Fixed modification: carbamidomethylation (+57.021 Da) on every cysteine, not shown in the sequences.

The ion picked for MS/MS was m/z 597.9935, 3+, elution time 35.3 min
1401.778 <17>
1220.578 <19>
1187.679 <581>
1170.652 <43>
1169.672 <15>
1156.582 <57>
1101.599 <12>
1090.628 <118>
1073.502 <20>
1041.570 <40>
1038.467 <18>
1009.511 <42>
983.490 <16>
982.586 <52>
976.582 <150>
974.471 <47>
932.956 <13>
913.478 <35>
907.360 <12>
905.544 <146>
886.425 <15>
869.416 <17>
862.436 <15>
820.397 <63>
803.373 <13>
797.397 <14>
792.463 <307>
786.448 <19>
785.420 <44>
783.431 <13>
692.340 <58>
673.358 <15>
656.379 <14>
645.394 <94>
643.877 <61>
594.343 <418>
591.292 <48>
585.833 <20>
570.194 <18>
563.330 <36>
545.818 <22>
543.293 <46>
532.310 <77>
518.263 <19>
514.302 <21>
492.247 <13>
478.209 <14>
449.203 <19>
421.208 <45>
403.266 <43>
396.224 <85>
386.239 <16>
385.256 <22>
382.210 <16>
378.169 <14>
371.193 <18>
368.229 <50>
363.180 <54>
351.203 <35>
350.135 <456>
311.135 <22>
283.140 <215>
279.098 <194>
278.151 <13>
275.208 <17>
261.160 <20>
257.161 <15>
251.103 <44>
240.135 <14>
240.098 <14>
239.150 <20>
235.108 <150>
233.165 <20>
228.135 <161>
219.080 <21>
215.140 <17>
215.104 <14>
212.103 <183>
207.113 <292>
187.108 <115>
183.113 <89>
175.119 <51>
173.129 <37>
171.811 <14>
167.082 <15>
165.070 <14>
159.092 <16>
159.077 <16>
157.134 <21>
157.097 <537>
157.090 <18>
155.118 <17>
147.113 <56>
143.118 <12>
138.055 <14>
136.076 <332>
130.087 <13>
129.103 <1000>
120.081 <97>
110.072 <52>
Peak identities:
147.113: y1
275.208: y2
403.266: y3
532.310: y4
645.394: y5
792.463: y6
905.544: y7
976.582: y8
1090.628: y9
545.818: y9²⁺
1187.679: y10
594.343: y10²⁺
643.877: y11²⁺
1401.778: y12
157.097: b2
228.135: b3
130.087: y1-NH3
385.256: y3-H2O
386.239: y3-NH3
514.302: y4-H2O
1169.672: y10-H2O
1170.652: y10-NH3
585.833: y10-NH3²⁺
869.416: b9-H2O
983.490: b10-NH3
129.103: a2
187.108: int. DV-CO
207.113: int. AY-CO
212.103: int. PN
215.104: int. DV
233.165: int. IF-CO
235.108: int. AY
251.103: int. YD-CO
257.161: int. QK
261.160: int. IF
279.098: int. YD
283.140: int. PNA
350.135: int. AYD
371.193: int. LEQ
378.169: int. YDV
382.210: int. VPNA
396.224: int. PNAI
449.203: int. VAYD
518.263: int. FLEQ
543.293: int. PNAIF
656.379: int. PNAIFL
120.081: imm. F
136.076: imm. Y
Putative peptide: GVAYDVPNAIFLEQKK (0.99)
Modified residues: none | Calculated monoisotopic mass: 1790.9567 Da | Precursor mass error: +1.1 ppm | Bonds covered: 14 of 15 | Protein: Lanosterol 14-alpha demethylase (Cyp51a1, Q8K0C4) | Measured neutral mass: 1790.959 Da

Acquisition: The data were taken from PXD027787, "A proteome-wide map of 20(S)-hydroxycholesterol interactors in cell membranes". Sample species: Mus musculus. Recorded for this sample: strain: NIH3T3; material: cell lysate; extract: biotinylated 20(S)-hydroxycholesterol probe pulldown. Protease: trypsin. Peptide fragmentation: HCD.